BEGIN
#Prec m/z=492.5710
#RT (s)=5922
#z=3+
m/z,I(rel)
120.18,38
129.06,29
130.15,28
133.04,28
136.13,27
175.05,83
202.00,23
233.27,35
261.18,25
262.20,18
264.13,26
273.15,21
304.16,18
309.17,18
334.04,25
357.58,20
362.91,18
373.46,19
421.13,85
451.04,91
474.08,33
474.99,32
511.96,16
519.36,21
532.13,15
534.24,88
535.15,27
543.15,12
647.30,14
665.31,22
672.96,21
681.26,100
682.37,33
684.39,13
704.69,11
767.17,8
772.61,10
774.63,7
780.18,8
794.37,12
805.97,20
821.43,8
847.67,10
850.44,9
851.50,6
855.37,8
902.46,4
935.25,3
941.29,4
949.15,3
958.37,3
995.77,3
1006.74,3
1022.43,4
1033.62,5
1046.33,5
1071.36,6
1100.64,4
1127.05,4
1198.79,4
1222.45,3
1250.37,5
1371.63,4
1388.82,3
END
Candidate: SNFGEFIFLMDR
Confidence: 99%
Other candidates: none close
Calculated mass: 1474.6915 Da
Precursor error: -0.2 ppm
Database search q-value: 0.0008
Protein match: MGC83495 protein (vwa5a.2.L, Q6IND5)
Species: Xenopus laevis
Neutral mass: 1474.691 Da
Order not fixed by the main ion series: S1-N2, F3-E5, M10-D11
Labelled peaks: {"120.18": "immonium F", "175.05": "y1", "202.00": "b2", "273.15": "y2-NH3", "421.13": "y3", "519.36": "b9-H2O(2+)", "534.24": "y4", "681.26": "y5", "682.37": "y5 isotope", "794.37": "y6", "941.29": "y7", "1371.63": "y11-NH3"}

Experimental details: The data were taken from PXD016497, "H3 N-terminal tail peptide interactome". The sample originates from Xenopus laevis. The study asks why the histone variant H3.3, and in particular its serine 31, is required for Xenopus gastrulation. Biotinylated H3.3 N-terminal tail peptides (wild type, S31A, phospho-mimic S31D) were used as baits in pull-downs from interphase or mitotic Xenopus egg extracts to identify proteins attracted or repelled by the S31 change. Experimental condition: material: egg extract; extract: biotinylated H3.3 N-terminal tail peptide pull-down, streptavidin beads. Proteins were proteolysed with trypsin. Mass spectrometer Orbitrap Fusion, fragmentation HCD. Fragments were measured at unit resolution, so match them within 0.5 m/z.